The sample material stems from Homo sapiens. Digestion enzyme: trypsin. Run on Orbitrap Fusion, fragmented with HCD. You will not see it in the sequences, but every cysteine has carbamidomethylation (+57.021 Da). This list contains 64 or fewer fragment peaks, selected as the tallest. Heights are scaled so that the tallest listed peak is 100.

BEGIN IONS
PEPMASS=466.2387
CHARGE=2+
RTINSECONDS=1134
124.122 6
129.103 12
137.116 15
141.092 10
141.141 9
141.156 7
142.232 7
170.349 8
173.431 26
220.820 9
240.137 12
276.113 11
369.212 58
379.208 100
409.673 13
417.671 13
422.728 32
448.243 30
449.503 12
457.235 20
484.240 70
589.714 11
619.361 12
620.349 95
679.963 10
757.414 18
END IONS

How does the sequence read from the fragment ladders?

Neutral precursor mass: 930.463 Da, from m/z 466.2387 at charge 2+.

In the y series, reading runs from the C-terminus and begins at water plus a proton (19.018):
y(n) 369.212: +350.194 = residues left unassigned
y(n) 484.240: +115.028 = D
y(n) 620.349: +136.109 = K(+8.01)
y(n) 757.414: +137.065 = H
MH+ exceeds the last y ion by 174.06, corresponding to maybe S + S

Combined: (174.06 Da)HK[Label:13C(6)15N(2)]D(350.194 Da). These steps give only the mass of each gap.

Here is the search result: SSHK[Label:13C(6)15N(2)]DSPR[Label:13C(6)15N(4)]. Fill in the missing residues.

- SS: calculated 174.064, observed 174.06
- SPR[Label:13C(6)15N(4)]: calculated 350.194, observed 350.194
Peptide mass: 930.464 Da (calculated).

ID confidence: 99%
Fragment matches: 369.212 = y3 | 379.208 = y6^2 | 422.728 = y7^2 | 448.243 = b4 | 457.235 = prec-H2O^2 | 484.240 = y4 | 620.349 = y5 | 757.414 = y6